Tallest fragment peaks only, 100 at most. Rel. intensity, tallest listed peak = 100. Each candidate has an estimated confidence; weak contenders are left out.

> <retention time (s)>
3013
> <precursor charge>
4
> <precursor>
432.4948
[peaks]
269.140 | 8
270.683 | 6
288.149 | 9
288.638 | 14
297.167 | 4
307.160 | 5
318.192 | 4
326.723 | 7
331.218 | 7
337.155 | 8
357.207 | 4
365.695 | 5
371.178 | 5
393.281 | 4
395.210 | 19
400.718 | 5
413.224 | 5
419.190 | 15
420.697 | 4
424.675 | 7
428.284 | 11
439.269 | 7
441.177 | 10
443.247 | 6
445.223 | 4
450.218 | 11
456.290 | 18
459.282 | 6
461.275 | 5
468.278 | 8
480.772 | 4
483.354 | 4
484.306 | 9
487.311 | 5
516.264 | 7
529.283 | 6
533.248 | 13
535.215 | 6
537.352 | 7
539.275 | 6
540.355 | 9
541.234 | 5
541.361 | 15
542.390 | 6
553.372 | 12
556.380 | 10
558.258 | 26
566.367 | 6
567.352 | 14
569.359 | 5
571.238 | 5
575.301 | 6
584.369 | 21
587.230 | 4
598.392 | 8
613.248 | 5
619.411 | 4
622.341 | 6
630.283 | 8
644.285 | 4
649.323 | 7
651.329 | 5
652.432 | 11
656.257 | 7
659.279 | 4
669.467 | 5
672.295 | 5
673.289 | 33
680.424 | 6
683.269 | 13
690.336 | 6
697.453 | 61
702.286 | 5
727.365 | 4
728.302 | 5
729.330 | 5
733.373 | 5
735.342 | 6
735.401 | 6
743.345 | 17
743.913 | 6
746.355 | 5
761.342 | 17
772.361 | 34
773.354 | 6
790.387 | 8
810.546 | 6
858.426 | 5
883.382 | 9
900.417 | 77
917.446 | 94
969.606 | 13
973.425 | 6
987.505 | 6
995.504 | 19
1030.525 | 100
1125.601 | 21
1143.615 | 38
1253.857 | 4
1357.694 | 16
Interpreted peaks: b10 = 1030.525, y6 = 697.453, b11 = 1143.615, y5 = 584.369, b11-H2O = 1125.601, y5-NH3 = 567.352, y6-NH3 = 680.424, b8^2+ = 400.718
Putative IDs:
- EKLSDGIGVMLPQVLK (60%)
- anything else (40%)
Neutral mass: 1725.950 Da

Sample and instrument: The material is from Homo sapiens. Experimental condition: material: esophageal biopsy. Digest: trypsin. Measurements were performed with timsTOF Pro 2 as the instrument.